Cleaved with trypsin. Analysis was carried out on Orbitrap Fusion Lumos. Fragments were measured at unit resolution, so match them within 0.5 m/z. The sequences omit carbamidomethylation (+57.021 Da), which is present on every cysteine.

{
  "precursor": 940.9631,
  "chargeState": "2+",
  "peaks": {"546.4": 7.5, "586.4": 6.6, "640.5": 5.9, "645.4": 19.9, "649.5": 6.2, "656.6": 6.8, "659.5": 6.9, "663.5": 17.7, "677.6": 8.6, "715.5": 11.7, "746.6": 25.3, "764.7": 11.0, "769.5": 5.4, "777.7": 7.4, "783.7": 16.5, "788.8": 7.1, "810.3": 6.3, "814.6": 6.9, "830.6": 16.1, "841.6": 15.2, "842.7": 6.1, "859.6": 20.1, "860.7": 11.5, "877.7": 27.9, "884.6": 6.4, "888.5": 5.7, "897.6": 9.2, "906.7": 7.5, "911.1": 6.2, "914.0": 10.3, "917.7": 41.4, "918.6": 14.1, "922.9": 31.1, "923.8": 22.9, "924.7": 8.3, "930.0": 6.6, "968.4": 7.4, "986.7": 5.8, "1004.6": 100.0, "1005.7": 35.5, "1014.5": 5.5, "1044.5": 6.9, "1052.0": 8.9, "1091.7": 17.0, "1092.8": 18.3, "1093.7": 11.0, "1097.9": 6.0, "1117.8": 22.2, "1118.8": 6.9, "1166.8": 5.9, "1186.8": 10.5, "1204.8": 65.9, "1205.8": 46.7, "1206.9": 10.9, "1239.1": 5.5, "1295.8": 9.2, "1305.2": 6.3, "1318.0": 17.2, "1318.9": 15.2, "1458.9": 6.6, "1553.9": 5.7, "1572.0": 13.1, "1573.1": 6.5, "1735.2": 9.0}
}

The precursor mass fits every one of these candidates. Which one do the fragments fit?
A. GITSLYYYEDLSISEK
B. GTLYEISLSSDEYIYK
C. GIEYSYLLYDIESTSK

Result: B, GTLYEISLSSDEYIYK.

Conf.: 99%
Matched peaks:
y5	715.5
y6	830.6
y7	917.7
y8	1004.6
y9	1117.8
y10	1204.8
y11	1318.0
b6	677.6
b7	764.7
b8	877.7
b11	1166.8
b12	1295.8
b13	1458.9
b14	1572.0
y8-H2O	986.7
y10-H2O	1186.8
b5-H2O	546.4
b7-H2O	746.6
b8-H2O	859.6
b14-H2O	1553.9
a6	649.5
b8-H2O 13C	860.7
y7 13C	918.6
y8 13C	1005.7
y9 13C	1118.8
y10 13C	1205.8
y11 13C	1318.9
b14 13C	1573.1